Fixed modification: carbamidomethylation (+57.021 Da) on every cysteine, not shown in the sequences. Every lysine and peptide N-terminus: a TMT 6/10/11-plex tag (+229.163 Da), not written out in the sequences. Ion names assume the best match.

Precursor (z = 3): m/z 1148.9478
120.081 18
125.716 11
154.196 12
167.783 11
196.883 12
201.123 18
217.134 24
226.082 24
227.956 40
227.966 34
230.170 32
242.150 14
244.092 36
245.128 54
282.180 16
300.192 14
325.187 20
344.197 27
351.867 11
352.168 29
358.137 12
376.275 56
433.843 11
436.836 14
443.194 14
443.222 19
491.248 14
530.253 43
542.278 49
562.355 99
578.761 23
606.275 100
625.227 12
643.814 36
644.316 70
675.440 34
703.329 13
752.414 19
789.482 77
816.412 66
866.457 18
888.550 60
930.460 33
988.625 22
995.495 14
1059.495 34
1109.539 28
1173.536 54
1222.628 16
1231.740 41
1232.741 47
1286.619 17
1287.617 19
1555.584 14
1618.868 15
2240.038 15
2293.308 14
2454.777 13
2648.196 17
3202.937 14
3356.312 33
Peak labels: 376.275 y1+; 562.355 y2+; 675.440 y3+; 789.482 y4+; 888.550 y5+; 1231.740 y8+; 1618.868 y12+; 491.248 b2+; 606.275 b3+; 703.329 b4+; 816.412 b5+; 930.460 b6+; 1059.495 b7+; 1173.536 b8+; 1286.619 b9+; 542.278 b3-CH4SO+; 752.414 b5-CH4SO+; 866.457 b6-CH4SO+; 995.495 b7-CH4SO+; 1109.539 b8-CH4SO+; 1222.628 b9-CH4SO+; 201.123 int. SL; 217.134 int. PF-CO; 226.082 int. NE-H2O; 242.150 int. LQ; 244.092 int. NE; 245.128 int. PF; 282.180 int. IVS-H2O; 300.192 int. IVS; 325.187 int. PLN; 344.197 int. PFV; 358.137 int. NEN; 120.081 immonium F; 230.170 intact tag; 1232.741 y8+ M+1; 1287.617 b9+ M+1
Matches:
1. NM[Oxidation]DPLNENIVSLLQGSQDPFVVNIWK (confidence 99%)
Modifications: oxidation on M2 | Monoisotopic mass: 3443.8165 Da | Share of listed intensity explained: 69% | Backbone bonds with an ion: 15 of 25 | Neutral mass: 3443.822 Da

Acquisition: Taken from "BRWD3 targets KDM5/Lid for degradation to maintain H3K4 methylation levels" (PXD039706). The sample was prepared from Drosophila melanogaster. Recorded for this sample: material: embryos; time: 18-24 h after egg laying; extract: anti-HA immunoprecipitation; mixed conditions: BRWD3-HA IP and Oregon-R control IP, 3 replicates each. Digestion protease: trypsin. For these measurements the instrument was Orbitrap Fusion and fragmentation was done by HCD.